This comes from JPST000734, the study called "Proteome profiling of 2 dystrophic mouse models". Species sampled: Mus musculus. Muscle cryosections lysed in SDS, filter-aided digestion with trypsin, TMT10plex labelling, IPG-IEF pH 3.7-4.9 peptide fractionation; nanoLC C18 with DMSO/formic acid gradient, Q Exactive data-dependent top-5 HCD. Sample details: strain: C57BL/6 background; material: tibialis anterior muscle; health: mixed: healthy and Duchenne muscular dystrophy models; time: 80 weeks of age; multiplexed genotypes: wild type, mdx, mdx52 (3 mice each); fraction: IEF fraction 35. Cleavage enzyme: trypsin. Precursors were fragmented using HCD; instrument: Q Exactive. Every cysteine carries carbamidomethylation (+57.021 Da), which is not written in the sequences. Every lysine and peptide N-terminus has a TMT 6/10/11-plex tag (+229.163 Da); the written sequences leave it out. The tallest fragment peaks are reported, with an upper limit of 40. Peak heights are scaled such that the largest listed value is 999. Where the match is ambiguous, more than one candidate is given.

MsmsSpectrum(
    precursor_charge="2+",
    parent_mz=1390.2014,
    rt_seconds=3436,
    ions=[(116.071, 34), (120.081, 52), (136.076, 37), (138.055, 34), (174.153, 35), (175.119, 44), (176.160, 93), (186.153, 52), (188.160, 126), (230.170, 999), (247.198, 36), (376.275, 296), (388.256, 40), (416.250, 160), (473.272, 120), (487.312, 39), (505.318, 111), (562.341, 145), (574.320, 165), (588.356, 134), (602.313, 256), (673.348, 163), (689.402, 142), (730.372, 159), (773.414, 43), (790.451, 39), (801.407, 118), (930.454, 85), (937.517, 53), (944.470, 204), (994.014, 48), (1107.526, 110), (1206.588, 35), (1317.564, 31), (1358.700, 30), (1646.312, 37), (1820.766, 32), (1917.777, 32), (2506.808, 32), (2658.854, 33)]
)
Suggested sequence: WGEAGAE[Methyl]YVVESTGVFTTM[Oxidation]EK [85%]; else other [15%]
Elemental formula: C119[13C]8H193N25[15N]2O40S
Bonds covered: 11 of 20
Measured neutral mass: 2778.388 Da
Residues the ladder does not order: V10-M19
Annotated peaks: {"immonium F": 120.081, "immonium Y": 136.076, "tag ion": 230.170, "y1": 376.275, "a1": 388.256, "b1": 416.250, "b2": 473.272, "y2-H2O": 487.312, "y2": 505.318, "a3": 574.320, "y3-CH4SO": 588.356, "b3": 602.313, "b4": 673.348, "y4-CH4SO": 689.402, "b5": 730.372, "a6": 773.414, "y5-CH4SO": 790.451, "b6": 801.407, "y6-CH4SO": 937.517, "b7": 944.470, "b8": 1107.526, "b9": 1206.588}